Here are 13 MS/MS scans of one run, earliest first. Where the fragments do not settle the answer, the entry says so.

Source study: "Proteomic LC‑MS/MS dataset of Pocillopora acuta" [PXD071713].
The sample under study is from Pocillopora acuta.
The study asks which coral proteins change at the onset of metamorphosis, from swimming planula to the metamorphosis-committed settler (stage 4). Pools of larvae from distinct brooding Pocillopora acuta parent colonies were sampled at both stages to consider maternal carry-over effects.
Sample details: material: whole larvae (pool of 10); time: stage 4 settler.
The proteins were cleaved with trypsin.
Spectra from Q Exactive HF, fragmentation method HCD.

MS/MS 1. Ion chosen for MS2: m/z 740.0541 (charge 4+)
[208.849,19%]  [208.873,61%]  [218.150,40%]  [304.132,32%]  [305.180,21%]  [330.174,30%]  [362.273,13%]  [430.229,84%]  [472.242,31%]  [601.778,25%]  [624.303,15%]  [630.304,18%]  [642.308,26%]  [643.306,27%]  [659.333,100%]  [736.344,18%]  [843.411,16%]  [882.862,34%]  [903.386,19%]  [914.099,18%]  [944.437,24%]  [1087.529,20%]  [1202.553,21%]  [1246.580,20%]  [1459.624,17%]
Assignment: MC(cam)VNLHC(cam)EKPDGYC(cam)SSNDEPAADGTK at M+2 (0.30) or MC(cam)VNLHC(cam)EKPDGYC(cam)SSN(deam)DEPAADGTK at M+1 (0.25) or MC(cam)VN(deam)LHC(cam)EKPDGYC(cam)SSNDEPAADGTK at M+1 (0.05) or another sequence or form (0.40)
Annotated peaks under the best match:
305.180	y3+
330.174	y7++
642.308	y7-NH3+
643.306	y7-NH3+ 13C
659.333	y7+
882.862	b14++

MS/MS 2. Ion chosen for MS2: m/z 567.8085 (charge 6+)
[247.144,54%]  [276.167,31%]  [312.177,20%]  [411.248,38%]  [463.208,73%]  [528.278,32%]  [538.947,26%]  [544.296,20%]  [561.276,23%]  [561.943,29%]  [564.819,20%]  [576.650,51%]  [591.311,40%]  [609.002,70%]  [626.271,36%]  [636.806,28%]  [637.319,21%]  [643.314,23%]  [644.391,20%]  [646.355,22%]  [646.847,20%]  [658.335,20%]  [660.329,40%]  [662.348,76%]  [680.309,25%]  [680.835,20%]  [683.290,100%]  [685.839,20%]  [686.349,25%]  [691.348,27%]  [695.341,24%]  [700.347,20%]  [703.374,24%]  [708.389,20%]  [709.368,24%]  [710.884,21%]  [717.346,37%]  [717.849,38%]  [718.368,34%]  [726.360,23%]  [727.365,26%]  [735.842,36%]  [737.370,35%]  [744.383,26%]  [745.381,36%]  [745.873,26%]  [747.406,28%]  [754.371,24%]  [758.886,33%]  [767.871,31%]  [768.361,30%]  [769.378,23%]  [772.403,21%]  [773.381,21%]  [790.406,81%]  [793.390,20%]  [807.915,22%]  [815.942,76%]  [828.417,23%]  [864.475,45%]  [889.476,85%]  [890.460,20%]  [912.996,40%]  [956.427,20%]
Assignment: NSIVM(ox)HRPPIIYHPPPEIYHRPDIVVHR at M+3 (0.75) or N(deam)SIVM(ox)HRPPIIYHPPPEIYHRPDIVVHR at M+2 (0.05) or another sequence or form (0.20)
Annotated peaks under the best match:
247.144	y4-NH3++
312.177	y2+
411.248	y3+
544.296	y13+++
561.276	b5+
564.819	y9++
576.650	y14+++
609.002	y15+++
646.355	y10++
680.309	b6-H2O+
703.374	b18+++
710.884	b12-NH3++
815.942	y13++
864.475	y14++
912.996	y15++

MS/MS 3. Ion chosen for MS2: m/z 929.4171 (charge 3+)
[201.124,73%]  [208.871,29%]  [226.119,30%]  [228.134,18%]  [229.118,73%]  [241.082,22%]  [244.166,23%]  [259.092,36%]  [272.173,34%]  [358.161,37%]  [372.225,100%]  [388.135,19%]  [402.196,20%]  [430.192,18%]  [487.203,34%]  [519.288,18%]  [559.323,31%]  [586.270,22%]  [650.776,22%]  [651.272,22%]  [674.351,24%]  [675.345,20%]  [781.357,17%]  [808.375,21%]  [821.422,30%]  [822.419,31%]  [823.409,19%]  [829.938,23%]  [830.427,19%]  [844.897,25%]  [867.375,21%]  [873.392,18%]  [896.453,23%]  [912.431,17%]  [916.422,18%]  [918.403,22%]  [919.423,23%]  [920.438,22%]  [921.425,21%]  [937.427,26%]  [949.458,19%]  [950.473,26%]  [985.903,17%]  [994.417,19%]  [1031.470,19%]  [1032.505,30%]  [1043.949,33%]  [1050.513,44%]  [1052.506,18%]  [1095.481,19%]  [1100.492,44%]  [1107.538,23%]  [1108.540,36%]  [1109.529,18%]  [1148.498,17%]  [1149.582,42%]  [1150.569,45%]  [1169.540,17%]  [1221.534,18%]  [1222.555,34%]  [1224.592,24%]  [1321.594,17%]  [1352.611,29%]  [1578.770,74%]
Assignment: VEEEVIVQDNGDHTYSC(cam)QYFPQK at M+1 (0.90)
Stretches of unproven order: V1-E2, Q8-H13, T14-Y19, P21-K23
Annotated peaks:
201.124	a2+
229.118	b2+
358.161	b3+
372.225	y3+
388.135	int(EEE)
487.203	b4+
519.288	y4+
586.270	b5+
985.903	y16-NH3++
994.417	y16++
1043.949	y17++
1100.492	y18++
1321.594	y10+

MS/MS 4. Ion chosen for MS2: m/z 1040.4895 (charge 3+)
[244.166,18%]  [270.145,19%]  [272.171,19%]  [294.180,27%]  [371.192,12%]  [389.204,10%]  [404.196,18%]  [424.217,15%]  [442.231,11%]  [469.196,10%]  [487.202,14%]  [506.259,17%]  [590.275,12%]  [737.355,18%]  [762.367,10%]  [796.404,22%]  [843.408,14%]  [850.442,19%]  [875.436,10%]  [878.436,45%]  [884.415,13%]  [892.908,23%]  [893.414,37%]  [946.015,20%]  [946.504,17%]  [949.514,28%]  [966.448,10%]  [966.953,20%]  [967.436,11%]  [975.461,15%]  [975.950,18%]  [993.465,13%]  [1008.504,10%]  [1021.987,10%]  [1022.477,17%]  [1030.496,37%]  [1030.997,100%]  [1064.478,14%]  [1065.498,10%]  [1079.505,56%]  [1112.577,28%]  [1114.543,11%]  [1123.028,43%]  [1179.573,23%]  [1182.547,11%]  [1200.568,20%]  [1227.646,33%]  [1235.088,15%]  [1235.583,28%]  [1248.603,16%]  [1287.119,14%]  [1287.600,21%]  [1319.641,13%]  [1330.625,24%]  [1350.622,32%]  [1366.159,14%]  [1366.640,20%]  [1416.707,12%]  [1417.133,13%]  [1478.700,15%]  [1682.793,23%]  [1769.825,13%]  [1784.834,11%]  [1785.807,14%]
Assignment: STVTASSQLSPQYSPEHAALSSQTAWC(cam)PK (0.99)
Cleavage: one end was not made by the enzyme
Stretches of unproven order: S1-T4, S7-Q8, P11-Q12, P15-H17, A19-L20, S21-Q23, T24-A25, P28-K29
Annotated peaks:
244.166	y2+
270.145	b3-H2O+
371.192	b4-H2O+
389.204	b4+
404.196	y3+
442.231	b5-H2O+
590.275	y4+
762.367	b8+
875.436	b9+
966.953	y17++
1021.987	y18-H2O++
1022.477	y18-NH3++
1064.478	y9+
1079.505	y19++
1123.028	y20++
1179.573	b23++
1235.088	y22-NH3++
1235.583	y22-NH3++ 13C
1248.603	y11+
1287.119	y23++
1319.641	y12+
1330.625	y24++
1366.159	y25++
1682.793	y15+
1769.825	y16+

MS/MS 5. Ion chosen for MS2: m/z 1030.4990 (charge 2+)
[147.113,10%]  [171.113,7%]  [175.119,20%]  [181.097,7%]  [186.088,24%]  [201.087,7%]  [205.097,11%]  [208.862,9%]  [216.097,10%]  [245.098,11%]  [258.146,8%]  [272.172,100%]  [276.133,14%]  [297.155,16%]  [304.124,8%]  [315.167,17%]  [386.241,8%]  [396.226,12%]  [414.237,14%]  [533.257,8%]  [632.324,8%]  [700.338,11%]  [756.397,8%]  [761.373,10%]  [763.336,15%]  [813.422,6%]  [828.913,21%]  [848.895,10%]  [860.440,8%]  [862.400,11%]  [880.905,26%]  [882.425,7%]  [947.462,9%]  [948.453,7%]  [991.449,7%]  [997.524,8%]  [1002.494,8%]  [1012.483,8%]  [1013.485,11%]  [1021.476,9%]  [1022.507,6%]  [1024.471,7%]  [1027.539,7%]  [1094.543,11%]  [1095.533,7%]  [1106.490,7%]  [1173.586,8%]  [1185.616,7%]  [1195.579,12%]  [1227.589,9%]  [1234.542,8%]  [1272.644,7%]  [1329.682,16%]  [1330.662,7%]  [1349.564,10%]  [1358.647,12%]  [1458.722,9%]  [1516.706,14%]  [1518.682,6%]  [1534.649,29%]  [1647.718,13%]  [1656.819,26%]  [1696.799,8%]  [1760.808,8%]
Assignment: ANIPM(ox)GTYTFSVEVEEQK at M+1 (0.85) or another sequence or form (0.15)
Source protein: Uncharacterized protein (PMEA_00028557, A0AAU9VZM7)
Stretches of unproven order: A1-N2, G6-T7, E15-Q17
Annotated peaks:
147.113	y1+
186.088	b2+
258.146	y2-NH3+
396.226	b4+
533.257	y4+
632.324	y5+
761.373	y6+
860.440	y7+
880.905	y15++
947.462	y8+
1021.476	precursor-NH3++
1094.543	y9+
1195.579	y10+
1358.647	y11+
1516.706	y13+
1696.799	y15-CH4SO+
1760.808	y15+

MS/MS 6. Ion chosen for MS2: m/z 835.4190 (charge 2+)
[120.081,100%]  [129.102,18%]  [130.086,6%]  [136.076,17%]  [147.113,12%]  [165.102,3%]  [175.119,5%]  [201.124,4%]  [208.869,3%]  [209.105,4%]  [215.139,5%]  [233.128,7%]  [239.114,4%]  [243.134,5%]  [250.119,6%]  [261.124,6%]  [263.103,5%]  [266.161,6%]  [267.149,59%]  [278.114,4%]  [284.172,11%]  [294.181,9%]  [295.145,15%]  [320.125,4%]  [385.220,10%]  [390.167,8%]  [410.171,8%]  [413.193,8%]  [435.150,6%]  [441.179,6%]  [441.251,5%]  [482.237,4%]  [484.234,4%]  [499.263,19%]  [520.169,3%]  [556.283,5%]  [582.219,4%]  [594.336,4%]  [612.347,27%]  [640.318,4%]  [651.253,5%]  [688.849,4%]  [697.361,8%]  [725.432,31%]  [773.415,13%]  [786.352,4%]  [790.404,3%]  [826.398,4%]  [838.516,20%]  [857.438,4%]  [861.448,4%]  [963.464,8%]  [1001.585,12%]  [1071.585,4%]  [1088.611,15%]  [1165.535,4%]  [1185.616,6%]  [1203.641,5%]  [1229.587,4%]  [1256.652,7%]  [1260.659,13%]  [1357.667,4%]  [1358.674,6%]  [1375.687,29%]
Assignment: FQHANTLTTVDFFK at M+1 (0.99)
Stretches of unproven order: F1-Q2, T6-L7, T8-V10
Annotated peaks:
120.081	Imm-F
129.102	y1-H2O+
130.086	y1-NH3+
147.113	y1+
294.181	y2+
410.171	int(DFF)
413.193	b3+
441.251	y3+
484.234	b4+
556.283	y4+
688.849	y12-NH3++
697.361	y12++
826.398	precursor-NH3++
857.438	y7+
1071.585	y9+
1185.616	y10+
1256.652	y11+
1357.667	b12-H2O+
1358.674	b12-H2O+ 13C
1375.687	b12+

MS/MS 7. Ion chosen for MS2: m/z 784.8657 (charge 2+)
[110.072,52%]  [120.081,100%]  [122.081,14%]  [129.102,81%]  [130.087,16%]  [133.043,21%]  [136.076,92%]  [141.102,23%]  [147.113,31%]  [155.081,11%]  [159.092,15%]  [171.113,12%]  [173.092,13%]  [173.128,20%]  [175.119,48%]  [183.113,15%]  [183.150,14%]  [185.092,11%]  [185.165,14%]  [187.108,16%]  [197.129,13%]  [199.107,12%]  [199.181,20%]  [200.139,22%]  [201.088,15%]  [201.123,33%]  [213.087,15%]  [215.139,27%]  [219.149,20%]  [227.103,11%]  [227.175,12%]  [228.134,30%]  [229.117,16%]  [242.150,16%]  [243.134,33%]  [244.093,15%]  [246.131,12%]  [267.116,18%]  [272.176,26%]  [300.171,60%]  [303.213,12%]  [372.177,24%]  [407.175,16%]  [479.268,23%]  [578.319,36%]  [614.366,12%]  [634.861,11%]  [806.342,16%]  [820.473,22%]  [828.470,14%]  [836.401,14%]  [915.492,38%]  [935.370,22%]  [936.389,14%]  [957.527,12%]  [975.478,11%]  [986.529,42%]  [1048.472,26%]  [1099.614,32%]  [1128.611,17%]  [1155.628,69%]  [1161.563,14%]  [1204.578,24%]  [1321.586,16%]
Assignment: FVC(cam)LLEDENC(cam)LR at M+1 (0.75) or another sequence or form (0.25)
Annotated peaks:
120.081	Imm-F
133.043	Imm-C(cam)
175.119	y1+
219.149	a2+
407.175	b3+
806.342	y6+
1048.472	y8+
1161.563	y9+
1321.586	y10+

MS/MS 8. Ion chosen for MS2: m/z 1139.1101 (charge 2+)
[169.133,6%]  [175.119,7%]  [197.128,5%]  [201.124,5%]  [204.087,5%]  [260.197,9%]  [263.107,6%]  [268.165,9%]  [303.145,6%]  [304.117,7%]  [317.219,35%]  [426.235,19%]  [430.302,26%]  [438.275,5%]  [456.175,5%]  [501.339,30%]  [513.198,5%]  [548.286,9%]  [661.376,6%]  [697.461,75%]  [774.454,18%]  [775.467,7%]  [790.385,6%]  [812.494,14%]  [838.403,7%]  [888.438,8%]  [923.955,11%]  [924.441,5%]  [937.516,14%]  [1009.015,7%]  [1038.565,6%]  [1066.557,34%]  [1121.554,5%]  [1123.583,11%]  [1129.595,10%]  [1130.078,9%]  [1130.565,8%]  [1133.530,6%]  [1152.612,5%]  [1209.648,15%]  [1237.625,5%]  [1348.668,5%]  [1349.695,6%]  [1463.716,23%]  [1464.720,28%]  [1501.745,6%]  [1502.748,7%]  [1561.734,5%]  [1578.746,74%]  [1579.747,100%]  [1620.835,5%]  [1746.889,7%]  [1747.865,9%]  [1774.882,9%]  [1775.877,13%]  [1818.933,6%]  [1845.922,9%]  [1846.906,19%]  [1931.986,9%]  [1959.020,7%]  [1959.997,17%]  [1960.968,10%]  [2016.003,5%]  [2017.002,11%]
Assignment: YRVELLYEGPQDDPVALGIK at M+2 (0.99)
Stretches of unproven order: Y1-E4, P10-Q11, I19-K20
Annotated peaks:
169.133	int(PV-CO)
197.128	int(PV)
260.197	y2+
268.165	int(PVA)
303.145	b2-NH3+
317.219	y3+
430.302	y4+
456.175	int(PQDD)
501.339	y5+
548.286	b4+
661.376	b5+
697.461	y7+
774.454	b6+
812.494	y8+
838.403	b14++
937.516	b7+
1038.565	y10-NH3+
1066.557	b8+
1123.583	b9+
1129.595	precursor-NH3++
1152.612	y11+
1209.648	y12+
1348.668	b11+
1463.716	b12+
1464.720	b12+ 13C
1501.745	y14+
1502.748	y14+ 13C
1561.734	b13-NH3+
1578.746	b13+
1579.747	b13+ 13C
1774.882	b15+
1775.877	b15+ 13C
1845.922	b16+
1959.020	b17+
2016.003	b18+
2017.002	b18+ 13C

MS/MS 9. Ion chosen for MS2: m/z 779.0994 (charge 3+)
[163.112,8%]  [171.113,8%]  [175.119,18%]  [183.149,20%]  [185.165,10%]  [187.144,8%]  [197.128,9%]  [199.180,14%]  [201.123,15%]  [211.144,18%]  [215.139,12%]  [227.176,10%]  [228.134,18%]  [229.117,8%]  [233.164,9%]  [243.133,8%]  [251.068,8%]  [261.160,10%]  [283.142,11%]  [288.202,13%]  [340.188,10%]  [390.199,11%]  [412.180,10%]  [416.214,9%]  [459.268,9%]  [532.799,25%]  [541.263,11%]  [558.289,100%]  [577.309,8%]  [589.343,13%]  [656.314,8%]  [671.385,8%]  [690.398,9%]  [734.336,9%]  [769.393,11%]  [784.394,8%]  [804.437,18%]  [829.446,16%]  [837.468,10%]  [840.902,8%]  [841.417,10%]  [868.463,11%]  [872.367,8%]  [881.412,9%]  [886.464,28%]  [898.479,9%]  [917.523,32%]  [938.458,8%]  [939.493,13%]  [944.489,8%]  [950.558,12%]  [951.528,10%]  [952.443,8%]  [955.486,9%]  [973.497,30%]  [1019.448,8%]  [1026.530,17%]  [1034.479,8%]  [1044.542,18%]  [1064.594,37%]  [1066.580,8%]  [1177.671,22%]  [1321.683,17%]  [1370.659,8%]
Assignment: VQPSHLAAIFLLASGGTIPANEK at M+1 (0.99)
Stretches of unproven order: V1-Q2, P3-A8, G16-I18, P19-A20, N21-K23
Annotated peaks:
183.149	int(IP-CO)
187.144	int(TI-CO)
197.128	int(TI-H2O)
199.180	int(LL-CO)
211.144	int(IP)
215.139	int(TI)
227.176	int(LL)
228.134	b2+
233.164	int(IF-CO)
261.160	int(IF)
283.142	int(PAN)
390.199	y3+
459.268	b9++
532.799	b10++
541.263	y5-NH3+
558.289	y5+
577.309	int(PSHLAA)
589.343	b11++
804.437	b8+
829.446	y8+
868.463	y9-H2O+
886.464	y9+
917.523	b9+
955.486	y10-H2O+
973.497	y10+
1026.530	y11-H2O+
1044.542	y11+
1064.594	b10+
1177.671	b11+

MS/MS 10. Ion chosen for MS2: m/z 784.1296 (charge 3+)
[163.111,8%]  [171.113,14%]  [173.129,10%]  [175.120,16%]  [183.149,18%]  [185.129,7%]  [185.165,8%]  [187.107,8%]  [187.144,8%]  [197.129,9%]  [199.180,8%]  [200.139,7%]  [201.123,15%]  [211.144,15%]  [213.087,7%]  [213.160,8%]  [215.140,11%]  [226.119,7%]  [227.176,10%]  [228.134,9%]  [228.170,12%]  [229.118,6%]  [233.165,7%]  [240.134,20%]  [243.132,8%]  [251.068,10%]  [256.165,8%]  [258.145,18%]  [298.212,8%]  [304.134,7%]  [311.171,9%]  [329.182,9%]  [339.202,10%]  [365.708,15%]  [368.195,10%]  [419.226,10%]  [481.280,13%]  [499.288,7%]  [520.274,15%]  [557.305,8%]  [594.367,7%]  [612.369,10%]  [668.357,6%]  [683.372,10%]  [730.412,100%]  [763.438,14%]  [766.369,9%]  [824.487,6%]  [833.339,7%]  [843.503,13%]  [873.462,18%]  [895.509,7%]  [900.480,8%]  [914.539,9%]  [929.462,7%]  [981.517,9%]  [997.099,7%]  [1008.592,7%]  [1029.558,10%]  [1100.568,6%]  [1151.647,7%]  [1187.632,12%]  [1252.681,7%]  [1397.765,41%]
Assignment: GLSVAALIVKPISADALPLTSGQK at M+1 (0.99)
Stretches of unproven order: G1-L2, I8-V9, P11-I12, S13-A14, P18-L19, S21-K24
Annotated peaks:
171.113	b2+
173.129	int(LS-CO)
183.149	int(PI-CO)
185.129	int(AL)
185.165	int(IV-CO)
187.107	int(SV)
187.144	int(LT-CO)
197.129	int(LT-H2O)
199.180	int(LI-CO)
201.123	int(LS)
211.144	int(PI)
213.160	int(IV)
215.140	int(LT)
227.176	int(LI)
228.170	int(VK)
240.134	b3-H2O+
256.165	int(AAL)
258.145	b3+
298.212	int(ALI)
329.182	int(SVAA)
339.202	b4-H2O+
365.708	y7++
419.226	y4+
481.280	b6-H2O+
499.288	b6+
520.274	y5+
594.367	b7-H2O+
612.369	b7+
730.412	y7+
763.438	y15++
843.503	y8+
914.539	y9+
997.099	y20++
1029.558	y10+
1187.632	y12+
1397.765	y14+

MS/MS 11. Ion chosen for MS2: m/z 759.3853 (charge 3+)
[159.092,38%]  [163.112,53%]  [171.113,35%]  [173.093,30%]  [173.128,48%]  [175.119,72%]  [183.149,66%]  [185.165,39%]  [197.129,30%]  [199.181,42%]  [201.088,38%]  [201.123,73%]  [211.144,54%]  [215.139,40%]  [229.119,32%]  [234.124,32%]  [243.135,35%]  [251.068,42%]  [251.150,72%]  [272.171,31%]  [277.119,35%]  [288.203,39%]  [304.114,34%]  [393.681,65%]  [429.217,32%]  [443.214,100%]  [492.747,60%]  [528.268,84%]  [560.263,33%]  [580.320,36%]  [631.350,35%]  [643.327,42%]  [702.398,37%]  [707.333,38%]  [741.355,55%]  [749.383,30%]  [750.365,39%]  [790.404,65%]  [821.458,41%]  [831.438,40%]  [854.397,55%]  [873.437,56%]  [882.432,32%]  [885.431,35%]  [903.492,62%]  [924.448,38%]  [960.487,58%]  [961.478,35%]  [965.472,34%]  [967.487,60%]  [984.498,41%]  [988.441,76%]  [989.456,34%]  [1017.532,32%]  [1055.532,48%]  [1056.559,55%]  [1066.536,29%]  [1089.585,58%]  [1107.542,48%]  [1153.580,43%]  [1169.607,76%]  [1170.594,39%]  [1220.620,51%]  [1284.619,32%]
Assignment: HGPIHEDVVALFEEAWGQIK at M+1 (0.90)
Stretches of unproven order: H1-D7, W16-K20
Annotated peaks:
159.092	Imm-W
393.681	b7++
443.214	b8++
492.747	b9++
528.268	b10++
631.350	y5+
702.398	y6+
831.438	y7+
885.431	b8+
960.487	y8+
984.498	b9+
1055.532	b10+
1107.542	y9+
1220.620	y10+

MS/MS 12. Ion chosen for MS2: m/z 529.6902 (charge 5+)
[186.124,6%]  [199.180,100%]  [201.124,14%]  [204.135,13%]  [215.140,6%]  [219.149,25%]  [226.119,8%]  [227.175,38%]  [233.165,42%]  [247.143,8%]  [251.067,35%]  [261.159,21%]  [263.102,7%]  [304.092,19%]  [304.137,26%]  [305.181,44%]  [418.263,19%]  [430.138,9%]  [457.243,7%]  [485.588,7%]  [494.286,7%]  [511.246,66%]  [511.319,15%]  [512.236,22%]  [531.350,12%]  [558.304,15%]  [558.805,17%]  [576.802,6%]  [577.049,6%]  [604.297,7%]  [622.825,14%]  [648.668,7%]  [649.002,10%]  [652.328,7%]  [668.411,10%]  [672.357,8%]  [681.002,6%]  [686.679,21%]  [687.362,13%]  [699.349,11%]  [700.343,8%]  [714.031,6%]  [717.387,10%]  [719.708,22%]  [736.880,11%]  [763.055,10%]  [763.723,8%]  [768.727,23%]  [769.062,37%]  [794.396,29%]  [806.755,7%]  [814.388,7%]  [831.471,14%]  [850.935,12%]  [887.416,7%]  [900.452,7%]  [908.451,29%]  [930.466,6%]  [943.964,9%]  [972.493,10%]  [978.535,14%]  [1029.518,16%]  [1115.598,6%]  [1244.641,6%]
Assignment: IILFVNKDIDEVEHFYHLITGK at M+1 (0.99)
Stretches of unproven order: G21-K22
Annotated peaks:
186.124	y2-H2O+
199.180	a2+
201.124	y4-NH3++
204.135	y2+
215.140	int(IT)
219.149	int(FV-CO)
227.175	b2+
233.165	int(LF-CO)
247.143	int(FV)
261.159	int(LF)
305.181	y3+
418.263	y4+
457.243	int(VNKD)
531.350	y5+
558.304	y9++
558.805	y9++ 13C
622.825	y10++
648.668	y16+++
649.002	y16+++ 13C
668.411	y6+
672.357	y11++
686.679	y17+++
719.708	y18+++
736.880	y12++
768.727	y19+++
769.062	y19+++ 13C
794.396	y13++
831.471	y7+
850.935	y14++
908.451	y15++
972.493	y16++
978.535	y8+
1029.518	y17++
1115.598	y9+
1244.641	y10+

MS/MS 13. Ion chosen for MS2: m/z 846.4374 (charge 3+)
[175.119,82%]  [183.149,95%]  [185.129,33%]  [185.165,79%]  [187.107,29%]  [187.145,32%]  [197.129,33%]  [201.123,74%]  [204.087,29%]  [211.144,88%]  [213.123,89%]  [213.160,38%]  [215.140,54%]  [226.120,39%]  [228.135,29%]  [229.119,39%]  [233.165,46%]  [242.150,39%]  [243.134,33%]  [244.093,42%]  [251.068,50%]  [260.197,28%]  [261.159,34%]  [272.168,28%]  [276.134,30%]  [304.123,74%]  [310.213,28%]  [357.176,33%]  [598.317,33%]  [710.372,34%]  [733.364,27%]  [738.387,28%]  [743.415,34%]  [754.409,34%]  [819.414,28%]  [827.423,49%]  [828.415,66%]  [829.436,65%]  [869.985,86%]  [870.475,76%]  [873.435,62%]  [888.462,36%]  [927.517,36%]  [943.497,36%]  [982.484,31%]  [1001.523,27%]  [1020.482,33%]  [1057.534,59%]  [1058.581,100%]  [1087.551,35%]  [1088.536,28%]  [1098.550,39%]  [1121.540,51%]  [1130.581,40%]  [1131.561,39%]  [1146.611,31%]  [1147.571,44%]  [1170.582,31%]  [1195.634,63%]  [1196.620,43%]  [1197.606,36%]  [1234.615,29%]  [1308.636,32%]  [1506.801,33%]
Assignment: FQTIQDLVADGLITM(ox)YIDTYAK at M+2 (0.85) or another sequence or form (0.15)
Stretches of unproven order: F1-Q2, T3-D6, L7-D10, G11-L12, I17-K22
Annotated peaks:
201.123	y2-NH3+
276.134	b2+
710.372	y6+
733.364	b6+
828.415	b7-H2O+
873.435	y7+
1020.482	y8+
1121.540	y9+
1130.581	y20++
1131.561	b10+
1170.582	b11-H2O+
1234.615	y10+